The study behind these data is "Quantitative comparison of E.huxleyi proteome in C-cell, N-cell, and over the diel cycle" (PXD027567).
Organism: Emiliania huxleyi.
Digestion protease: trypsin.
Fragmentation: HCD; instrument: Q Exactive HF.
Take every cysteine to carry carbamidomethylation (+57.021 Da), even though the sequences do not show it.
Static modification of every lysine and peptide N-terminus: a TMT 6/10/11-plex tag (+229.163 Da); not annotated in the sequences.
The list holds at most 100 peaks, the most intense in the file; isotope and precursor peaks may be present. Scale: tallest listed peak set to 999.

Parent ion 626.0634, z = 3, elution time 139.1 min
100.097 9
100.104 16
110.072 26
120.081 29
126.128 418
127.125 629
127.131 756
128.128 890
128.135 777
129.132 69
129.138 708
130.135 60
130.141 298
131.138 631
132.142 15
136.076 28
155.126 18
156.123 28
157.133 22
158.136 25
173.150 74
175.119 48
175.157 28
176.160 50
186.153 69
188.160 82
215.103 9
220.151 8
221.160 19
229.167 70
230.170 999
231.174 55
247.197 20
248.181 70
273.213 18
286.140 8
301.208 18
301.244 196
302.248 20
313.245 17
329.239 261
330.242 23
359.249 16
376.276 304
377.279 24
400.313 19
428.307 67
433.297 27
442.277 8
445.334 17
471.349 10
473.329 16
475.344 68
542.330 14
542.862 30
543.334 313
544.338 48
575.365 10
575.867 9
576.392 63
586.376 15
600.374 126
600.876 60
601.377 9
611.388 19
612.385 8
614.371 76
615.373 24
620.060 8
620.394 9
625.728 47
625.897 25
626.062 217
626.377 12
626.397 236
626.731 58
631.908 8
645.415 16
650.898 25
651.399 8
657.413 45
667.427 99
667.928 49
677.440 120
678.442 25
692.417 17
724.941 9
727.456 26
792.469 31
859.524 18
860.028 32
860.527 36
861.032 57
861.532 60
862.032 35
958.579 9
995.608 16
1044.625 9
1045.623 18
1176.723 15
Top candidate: VVDALKDTTVK (prob. 99%)
PTMs: only the fixed ones
Calculated monoisotopic mass: 1875.1649 Da
What each peak is:
376.276	y1
475.344	y2
576.392	y3
677.440	y4
792.469	y5
575.365	y6 2+
631.908	y7 2+
667.427	y8 2+
724.941	y9 2+
329.239	b1
428.307	b2
543.334	b3
614.371	b4
727.456	b5
542.862	b6 2+
600.374	b7 2+
650.898	b8 2+
359.249	y1-NH3
692.417	b9-H2O 2+
301.244	a1
400.313	a2
586.376	a4
620.060	precursor-H2O 3+
626.062	precursor 3+
215.103	int. VD
286.140	int. VDA
471.349	int. LK
657.413	int. DALK
230.170	tag ion
126.128	tag reporter
127.125	tag reporter
127.131	tag reporter
128.128	tag reporter
128.135	tag reporter
129.132	tag reporter
129.138	tag reporter
130.135	tag reporter
130.141	tag reporter
131.138	tag reporter
132.142	tag reporter isotope
231.174	tag ion isotope
302.248	a1 isotope
330.242	b1 isotope
377.279	y1 isotope
544.338	b3 isotope
575.867	y6 2+ isotope
600.876	b7 2+ isotope
601.377	b7 2+ 2nd isotope
615.373	b4 isotope
620.394	precursor-H2O 3+ isotope
626.397	precursor 3+ isotope
626.731	precursor 3+ 2nd isotope
651.399	b8 2+ isotope
667.928	y8 2+ isotope
678.442	y4 isotope